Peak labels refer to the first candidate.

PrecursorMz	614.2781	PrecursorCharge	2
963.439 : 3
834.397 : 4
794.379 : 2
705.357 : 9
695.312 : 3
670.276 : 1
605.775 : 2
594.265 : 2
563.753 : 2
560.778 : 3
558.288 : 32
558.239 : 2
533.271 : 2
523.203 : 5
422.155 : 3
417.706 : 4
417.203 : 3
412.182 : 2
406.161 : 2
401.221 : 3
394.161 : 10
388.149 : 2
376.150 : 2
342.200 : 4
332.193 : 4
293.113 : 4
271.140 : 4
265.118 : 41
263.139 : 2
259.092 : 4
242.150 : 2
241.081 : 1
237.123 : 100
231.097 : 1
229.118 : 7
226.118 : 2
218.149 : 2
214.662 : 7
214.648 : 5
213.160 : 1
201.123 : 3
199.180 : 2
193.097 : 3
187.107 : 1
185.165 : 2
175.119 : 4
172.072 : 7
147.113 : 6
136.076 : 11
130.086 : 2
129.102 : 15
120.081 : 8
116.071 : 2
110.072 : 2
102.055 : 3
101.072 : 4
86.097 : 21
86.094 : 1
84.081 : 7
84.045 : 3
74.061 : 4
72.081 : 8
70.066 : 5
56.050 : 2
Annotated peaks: 147.113 = y1+ +K | 218.149 = y2+ +A | 332.193 = y3+ +N | 558.288 = y5+ +PE | 705.357 = y6+ +F | 834.397 = y7+ +E | 417.706 = y7++ | 963.439 = y8+ +E | 563.753 = y9++ +Y | 265.118 = b2+ +TY | 394.161 = b3+ +E | 523.203 = b4+ +E | 670.276 = b5+ +F | 129.102 = y1-H2O+ | 130.086 = y1-NH3+ | 201.123 = y2-NH3+ | 376.150 = b3-H2O+ | 74.061 = a1+ | 237.123 = a2+ | 231.097 = int EE-CO | 241.081 = int EE-H2O | 259.092 = int EE | 293.113 = int YE | 388.149 = int EEF-H2O | 406.161 = int EEF | 412.182 = int PENA | 422.155 = int YEE | 70.066 = immonium P | 84.045 = immonium E-H2O | 84.081 = immonium K-NH3 | 102.055 = immonium E | 120.081 = immonium F | 136.076 = immonium Y
Proposed peptide: TYEEFPENAK, probability 99%
Modified residues: none | Theoretical neutral mass: 1226.5455 Da | Precursor mass error: -3.2 ppm | Share of listed intensity explained: 73% | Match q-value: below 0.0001 | Protein match: Adenylosuccinate synthetase (CNAG_02858, J9VI09) | Taxon: Cryptococcus neoformans | Stretches of unproven order: P6-E7

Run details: The sample was taken from Cryptococcus neoformans VNI. Sample conditions: strain: clinical isolate 2807 (VNI); material: cytoplasmic protein extract of yeast cells; medium: minimal medium. The protein sample was treated with trypsin for digestion. Acquisition was done on Q Exactive HF.